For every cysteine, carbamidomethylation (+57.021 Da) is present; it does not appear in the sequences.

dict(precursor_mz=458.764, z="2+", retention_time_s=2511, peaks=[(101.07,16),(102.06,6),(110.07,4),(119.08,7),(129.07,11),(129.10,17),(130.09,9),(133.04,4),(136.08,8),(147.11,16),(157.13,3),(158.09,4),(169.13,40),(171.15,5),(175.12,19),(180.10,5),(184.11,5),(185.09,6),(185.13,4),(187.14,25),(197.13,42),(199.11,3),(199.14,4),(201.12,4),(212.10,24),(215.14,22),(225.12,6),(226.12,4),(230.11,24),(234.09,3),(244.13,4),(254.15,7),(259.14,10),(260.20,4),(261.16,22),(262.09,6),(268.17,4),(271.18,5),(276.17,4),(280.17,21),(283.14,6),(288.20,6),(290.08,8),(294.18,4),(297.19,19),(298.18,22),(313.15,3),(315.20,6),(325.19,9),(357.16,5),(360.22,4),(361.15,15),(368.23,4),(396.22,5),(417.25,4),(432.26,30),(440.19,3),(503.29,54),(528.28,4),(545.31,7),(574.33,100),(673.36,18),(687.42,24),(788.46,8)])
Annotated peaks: 175.12 is y1, 276.17 is y2, 432.26 is y4, 503.29 is y5, 574.33 is y6, 687.42 is y7, 788.46 is y8, 129.07 is b2, 230.11 is b3, 158.09 is y1-NH3, 259.14 is y2-NH3, 212.10 is b3-H2O, 325.19 is b4-H2O, 396.22 is b5-H2O, 101.07 is a2, 157.13 is internal-LA-CO, 185.13 is internal-LA, 187.14 is internal-TL-CO, 197.13 is internal-TL-H2O, 201.12 is internal-VT, 215.14 is internal-TL
Interpretation: GATLAAGVTR
Confidence in the match: very strong
Mods: none
Chemical formula: C38H69N13O13
Calculated mass: 915.5138 Da
Matched intensity: 55%
From protein: Exportin-2 (A0A8R2ANK0)
Residues: 442-451
Species: Bombyx mori
Precursor neutral mass: 915.513 Da
Residues whose order the peaks leave open: G1-A2, G7-V8

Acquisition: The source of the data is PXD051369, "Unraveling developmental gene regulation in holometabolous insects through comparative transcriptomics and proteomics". The sample was obtained from Bombyx mori. Sample details: material: whole animal; time: egg, freshly laid (white); stage: egg. Digest: trypsin. MS/MS on Orbitrap Exploris 480, fragmentation by HCD.